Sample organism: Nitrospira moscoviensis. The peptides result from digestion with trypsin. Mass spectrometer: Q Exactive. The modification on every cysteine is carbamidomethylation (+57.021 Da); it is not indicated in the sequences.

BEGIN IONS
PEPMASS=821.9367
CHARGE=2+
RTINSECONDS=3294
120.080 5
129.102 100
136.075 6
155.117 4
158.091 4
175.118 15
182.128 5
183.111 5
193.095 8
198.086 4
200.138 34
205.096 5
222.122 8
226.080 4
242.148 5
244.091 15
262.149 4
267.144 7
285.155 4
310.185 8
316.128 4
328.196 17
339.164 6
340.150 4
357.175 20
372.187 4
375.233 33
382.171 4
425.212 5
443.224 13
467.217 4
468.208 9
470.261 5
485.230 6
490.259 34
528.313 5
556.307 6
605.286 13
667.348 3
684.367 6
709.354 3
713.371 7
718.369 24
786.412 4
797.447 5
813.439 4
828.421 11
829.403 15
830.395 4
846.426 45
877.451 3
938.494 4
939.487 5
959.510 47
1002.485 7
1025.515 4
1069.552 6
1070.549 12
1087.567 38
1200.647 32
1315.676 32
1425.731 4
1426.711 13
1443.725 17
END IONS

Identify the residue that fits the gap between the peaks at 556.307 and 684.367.
That is a gap of 128.060, so it matches glutamine (Q) (residue mass 128.059).

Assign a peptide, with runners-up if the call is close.
AKQDLQIQLDDLSR 99%

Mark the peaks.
{"158.09": "y1-NH3", "175.12": "y1", "182.13": "b2-H2O", "183.11": "b2-NH3", "200.14": "b2", "242.15": "LQ internal", "244.09": "QD internal", "262.15": "y2", "310.19": "b3-H2O", "328.20": "b3", "357.18": "QDL internal", "372.19": "KQD internal", "375.23": "y3", "425.21": "b4-H2O", "443.22": "b4", "470.26": "DLQI internal", "485.23": "QDLQ internal", "490.26": "y4", "528.31": "a5", "556.31": "b5", "605.29": "y5", "684.37": "b6", "713.37": "y12-H2O²⁺", "718.37": "y6", "786.41": "y13²⁺", "797.45": "b7", "828.42": "y7-H2O", "829.40": "y7-NH3", "846.43": "y7", "959.51": "y8", "1069.55": "y9-H2O", "1070.55": "y9-NH3", "1087.57": "y9", "1200.65": "y10", "1315.68": "y11", "1425.73": "y12-H2O", "1426.71": "y12-NH3", "1443.73": "y12"}

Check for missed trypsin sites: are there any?
1, namely after K2.

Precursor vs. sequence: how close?
With a calculated m/z of 821.9416, the error comes to -5.9 ppm.